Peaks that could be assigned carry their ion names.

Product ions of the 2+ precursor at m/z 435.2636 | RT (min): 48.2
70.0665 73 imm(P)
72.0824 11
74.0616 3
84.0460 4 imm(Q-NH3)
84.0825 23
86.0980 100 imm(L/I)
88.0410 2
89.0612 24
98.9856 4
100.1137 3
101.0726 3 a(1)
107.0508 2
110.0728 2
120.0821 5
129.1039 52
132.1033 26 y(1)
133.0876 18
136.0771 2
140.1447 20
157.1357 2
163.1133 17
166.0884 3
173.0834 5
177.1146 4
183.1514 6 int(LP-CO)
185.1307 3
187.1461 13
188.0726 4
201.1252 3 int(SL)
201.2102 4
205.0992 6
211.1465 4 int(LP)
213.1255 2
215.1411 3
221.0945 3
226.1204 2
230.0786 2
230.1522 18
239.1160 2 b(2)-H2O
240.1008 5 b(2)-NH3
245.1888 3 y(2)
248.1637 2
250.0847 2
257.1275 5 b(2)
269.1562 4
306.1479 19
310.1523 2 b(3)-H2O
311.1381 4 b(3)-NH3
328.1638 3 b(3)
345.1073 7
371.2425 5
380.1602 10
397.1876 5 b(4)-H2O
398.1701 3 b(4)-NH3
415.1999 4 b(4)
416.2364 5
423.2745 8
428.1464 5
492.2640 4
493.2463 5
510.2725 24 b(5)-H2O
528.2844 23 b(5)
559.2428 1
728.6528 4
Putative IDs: {"QQASLPLL": "99%"}
Molecular formula: C39H68N10O12
Precursor error: +12.4 ppm
Matched intensity: 46%
Bond coverage: 6 of 7
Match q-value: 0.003

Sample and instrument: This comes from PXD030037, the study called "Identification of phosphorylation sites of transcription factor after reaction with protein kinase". Sampled organism(s): Malus domestica. Conditions of this sample: extract: in-gel chymotrypsin digest. Proteolysis: chymotrypsin. For these measurements the instrument was Q Exactive.